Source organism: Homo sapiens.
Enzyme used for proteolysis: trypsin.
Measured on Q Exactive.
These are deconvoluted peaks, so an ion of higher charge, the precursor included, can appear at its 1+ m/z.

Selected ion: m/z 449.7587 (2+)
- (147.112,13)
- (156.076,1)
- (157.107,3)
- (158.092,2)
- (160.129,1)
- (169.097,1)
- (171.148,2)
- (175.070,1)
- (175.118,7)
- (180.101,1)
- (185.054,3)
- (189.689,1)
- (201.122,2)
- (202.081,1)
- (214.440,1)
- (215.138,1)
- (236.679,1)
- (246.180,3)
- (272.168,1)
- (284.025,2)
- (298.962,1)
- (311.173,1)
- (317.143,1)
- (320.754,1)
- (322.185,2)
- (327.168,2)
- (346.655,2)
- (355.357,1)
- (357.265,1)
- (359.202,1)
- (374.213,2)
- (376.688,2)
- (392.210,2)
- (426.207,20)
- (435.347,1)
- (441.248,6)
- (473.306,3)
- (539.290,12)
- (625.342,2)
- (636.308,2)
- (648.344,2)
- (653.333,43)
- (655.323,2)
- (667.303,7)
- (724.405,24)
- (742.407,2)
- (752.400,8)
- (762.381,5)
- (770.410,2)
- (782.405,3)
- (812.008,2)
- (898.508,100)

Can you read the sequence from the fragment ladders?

With a charge of 2+, the precursor at m/z 449.7587 amounts to 897.503 Da as a neutral molecule.

y series, C-terminal end first, starting from the mass of water plus a proton (19.018):
y1 147.112: +128.094 = K
y2 246.180: +99.068 = V
y4 473.306: +227.126 = a gap that fits A + R, or L/I + N, or Q + V (order open)
y(n) 742.407: +269.101 = a gap of unknown composition
Mass difference, last y ion to MH+: 156.10 = R

b ladder, read from the N-terminal end, beginning with a proton (1.007):
b(n) 426.207: +425.200 = a gap of unknown composition
b(n) 539.290: +113.083 = L/I
b(n) 653.333: +114.043 = N
b(n) 752.400: +99.067 = V
How far from the last b ion to MH+ minus water? 128.10 = K

From these steps alone: R[269.101 Da]LNVK. Any L could be I.

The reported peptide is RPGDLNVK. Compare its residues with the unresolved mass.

The gap of 269.101 is PGD, calculated 269.101.
The peptide's calculated mass is 897.503 Da.

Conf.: high
What each peak is: y_1 at 147.11 | y_2 at 246.18 | y_4 at 473.31 | y_7 at 742.41 | b_4 at 426.21 | b_5 at 539.29 | b_6 at 653.33 | b_6 2+ at 327.17 | b_7 at 752.40 | b_6-NH3 at 636.31 | a_6 at 625.34 | a_7 at 724.41 | precursor-NH3 2+ at 441.25 | precursor at 898.51